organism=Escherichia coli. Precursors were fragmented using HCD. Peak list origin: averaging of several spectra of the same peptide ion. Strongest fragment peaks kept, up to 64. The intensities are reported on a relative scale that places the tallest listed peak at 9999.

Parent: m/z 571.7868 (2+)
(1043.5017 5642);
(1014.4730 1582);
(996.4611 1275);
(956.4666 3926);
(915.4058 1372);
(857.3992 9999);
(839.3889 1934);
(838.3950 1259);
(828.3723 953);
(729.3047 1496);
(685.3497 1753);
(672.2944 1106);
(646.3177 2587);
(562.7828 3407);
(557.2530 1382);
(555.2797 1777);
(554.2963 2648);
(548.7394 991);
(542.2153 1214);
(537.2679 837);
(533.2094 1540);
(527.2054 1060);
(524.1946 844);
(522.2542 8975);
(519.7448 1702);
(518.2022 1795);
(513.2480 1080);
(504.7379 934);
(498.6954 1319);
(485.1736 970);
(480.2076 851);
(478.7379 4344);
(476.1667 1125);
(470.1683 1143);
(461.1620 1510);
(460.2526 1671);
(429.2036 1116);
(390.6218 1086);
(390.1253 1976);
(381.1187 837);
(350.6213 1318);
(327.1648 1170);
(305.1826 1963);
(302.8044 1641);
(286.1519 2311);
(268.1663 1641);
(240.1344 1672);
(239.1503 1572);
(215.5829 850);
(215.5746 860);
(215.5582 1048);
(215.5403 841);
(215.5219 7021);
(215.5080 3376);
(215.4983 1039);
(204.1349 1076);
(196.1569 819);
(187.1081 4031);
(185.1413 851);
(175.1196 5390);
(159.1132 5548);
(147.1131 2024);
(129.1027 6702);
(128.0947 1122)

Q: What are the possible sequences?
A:
- VSVGDKTETGK, carrying a sodium ion in place of a proton (+21.982 Da) at an undetermined site, probability 0.99

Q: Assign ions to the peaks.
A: 857.40 [y8], 522.25 [y10 2+], 129.10 [y1-H2O], 1043.50 [y10], 159.11 [a2], 478.74 [y9 2+], 187.11 [b2], 956.47 [y9], 562.78 [p-H2O 2+], 147.11 [y1], 305.18 [y3], 839.39 [y8-H2O], 685.35 [y6], 268.17 [b3-H2O], 557.25 [y5], 996.46 [b10], 838.40 [b8], 429.20 [y8 2+], 513.25 [y10-H2O 2+], 204.13 [y2]

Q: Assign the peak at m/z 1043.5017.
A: The m/z 1043.5017 peak is y10, meaning the last 10 residues (SVGDKTETGK), charge 1+.

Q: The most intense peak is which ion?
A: m/z 857.3992 = y8; the last 8 residues (GDKTETGK), charge 1+.